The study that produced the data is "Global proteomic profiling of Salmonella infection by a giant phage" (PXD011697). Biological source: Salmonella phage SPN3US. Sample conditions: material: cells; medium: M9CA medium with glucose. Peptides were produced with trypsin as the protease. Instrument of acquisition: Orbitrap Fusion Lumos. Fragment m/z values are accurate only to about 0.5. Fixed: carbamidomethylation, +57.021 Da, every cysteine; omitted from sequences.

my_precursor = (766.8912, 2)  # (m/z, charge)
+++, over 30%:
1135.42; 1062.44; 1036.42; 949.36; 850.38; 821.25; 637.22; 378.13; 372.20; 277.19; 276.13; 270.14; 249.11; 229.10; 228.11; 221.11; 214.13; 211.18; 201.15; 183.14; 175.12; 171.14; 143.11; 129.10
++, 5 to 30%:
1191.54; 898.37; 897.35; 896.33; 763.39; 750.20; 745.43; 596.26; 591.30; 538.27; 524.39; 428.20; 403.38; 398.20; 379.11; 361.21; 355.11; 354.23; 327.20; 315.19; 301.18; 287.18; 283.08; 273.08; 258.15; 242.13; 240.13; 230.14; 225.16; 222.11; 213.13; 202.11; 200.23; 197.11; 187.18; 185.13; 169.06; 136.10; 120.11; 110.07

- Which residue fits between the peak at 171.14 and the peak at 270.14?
  Spacing 99.00 -> valine (V), residue mass 99.07.

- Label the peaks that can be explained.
  143.11: a2, 171.14: b2, 175.12: y1, 242.13: a3, 270.14: b3, 273.08: y2-NH3, 398.20: b4, 637.22: y5, 750.20: y6, 821.25: y7, 896.33: b9, 949.36: y8, 1036.42: y9, 1135.42: y10

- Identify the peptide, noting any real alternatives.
  GIVQVSQAISEMDR [0.99]